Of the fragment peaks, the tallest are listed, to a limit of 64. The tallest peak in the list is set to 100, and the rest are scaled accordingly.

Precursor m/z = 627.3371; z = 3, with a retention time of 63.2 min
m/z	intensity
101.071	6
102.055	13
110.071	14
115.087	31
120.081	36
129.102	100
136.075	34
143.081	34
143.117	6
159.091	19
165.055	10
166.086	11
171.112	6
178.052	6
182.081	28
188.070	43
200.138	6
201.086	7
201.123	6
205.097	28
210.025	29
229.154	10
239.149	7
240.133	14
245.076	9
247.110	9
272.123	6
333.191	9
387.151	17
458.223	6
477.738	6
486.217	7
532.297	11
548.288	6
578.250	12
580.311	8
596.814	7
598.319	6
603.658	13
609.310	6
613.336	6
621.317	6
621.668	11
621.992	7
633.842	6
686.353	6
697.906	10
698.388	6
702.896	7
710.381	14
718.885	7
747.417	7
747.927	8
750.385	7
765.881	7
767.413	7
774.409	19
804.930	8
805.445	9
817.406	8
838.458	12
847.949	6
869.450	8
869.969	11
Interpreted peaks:
101.071: Q immonium
102.055: E immonium
110.071: H immonium
115.087: a2
143.081: b2
159.091: W immonium
205.097: y1
272.123: b3
333.191: y2
387.151: b4
458.223: a5
477.738: y7++
486.217: b5
532.297: b10++
596.814: b11++
603.658: y15+++
621.668: p-NH3+++
633.842: y10++
710.381: b13++
774.409: b14++
838.458: b15++
ID: AAEDVKAKLHELNQKW [99%]
Modified residues: none | Formula: C84H134N24O25 | Matched intensity: 34% | Bond coverage: 12 of 15 | Measured neutral mass: 1878.989 Da | Order taken from the database: A7-L9, L12-N13

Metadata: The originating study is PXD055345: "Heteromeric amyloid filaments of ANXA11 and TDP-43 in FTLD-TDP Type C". Sample: Homo sapiens. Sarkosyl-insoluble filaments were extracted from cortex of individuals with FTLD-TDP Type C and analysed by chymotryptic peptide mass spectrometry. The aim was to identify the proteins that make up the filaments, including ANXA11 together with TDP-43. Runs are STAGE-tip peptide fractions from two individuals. Conditions of this sample: material: prefrontal cortex, sarkosyl-insoluble filament extract; clinical group: FTLD-TDP type C; extract: sarkosyl-insoluble, chymotrypsin digest; fraction: 1. Proteins were digested with chymotrypsin. Fragmentation by HCD; spectra measured on Q Exactive Plus.